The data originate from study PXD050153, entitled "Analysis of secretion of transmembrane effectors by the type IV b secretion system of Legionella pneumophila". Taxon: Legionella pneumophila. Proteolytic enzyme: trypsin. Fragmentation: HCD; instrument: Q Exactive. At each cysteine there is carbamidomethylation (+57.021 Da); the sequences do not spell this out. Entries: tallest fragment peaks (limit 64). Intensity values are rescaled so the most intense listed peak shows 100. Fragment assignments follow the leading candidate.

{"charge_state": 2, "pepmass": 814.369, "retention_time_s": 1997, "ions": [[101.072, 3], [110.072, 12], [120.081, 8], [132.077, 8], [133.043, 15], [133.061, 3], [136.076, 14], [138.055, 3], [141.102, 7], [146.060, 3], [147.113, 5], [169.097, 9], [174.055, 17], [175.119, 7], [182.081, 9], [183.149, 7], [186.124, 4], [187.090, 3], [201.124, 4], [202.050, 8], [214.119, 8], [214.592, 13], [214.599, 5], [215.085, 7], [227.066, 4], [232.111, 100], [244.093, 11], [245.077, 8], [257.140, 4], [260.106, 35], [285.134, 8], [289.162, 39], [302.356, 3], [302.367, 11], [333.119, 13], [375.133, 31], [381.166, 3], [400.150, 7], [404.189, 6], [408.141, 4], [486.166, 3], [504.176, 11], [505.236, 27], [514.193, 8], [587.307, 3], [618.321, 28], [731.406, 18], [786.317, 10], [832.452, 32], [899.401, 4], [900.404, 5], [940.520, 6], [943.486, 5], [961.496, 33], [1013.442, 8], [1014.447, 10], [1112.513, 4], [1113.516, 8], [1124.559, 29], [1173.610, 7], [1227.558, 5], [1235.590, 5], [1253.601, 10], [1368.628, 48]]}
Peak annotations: 232.111 -> a2, 1368.628 -> y11, 289.162 -> y2, 260.106 -> b2, 961.496 -> y8, 832.452 -> y7, 375.133 -> b3, 1124.559 -> y9, 618.321 -> y5, 505.236 -> y4, 731.406 -> y6, 133.043 -> a1, 136.076 -> imm(Y), 504.176 -> b4, 1253.601 -> y10, 245.077 -> int. DE, 175.119 -> y1, 404.189 -> y3, 943.486 -> y8-H2O, 1235.590 -> y10-H2O, 227.066 -> int. DE-H2O, 408.141 -> int. DEY, 486.166 -> b4-H2O
Candidates, best first:
1) CVDEYETLLTDNR (confident)
Molecular formula: C67H106N18O27S
Share of listed intensity explained: 65%
Backbone bonds with an ion: 11 of 12
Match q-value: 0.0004
Organism: Legionella pneumophila
Observed mass: 1626.723 Da
Order not fixed by the main ion series: C1-V2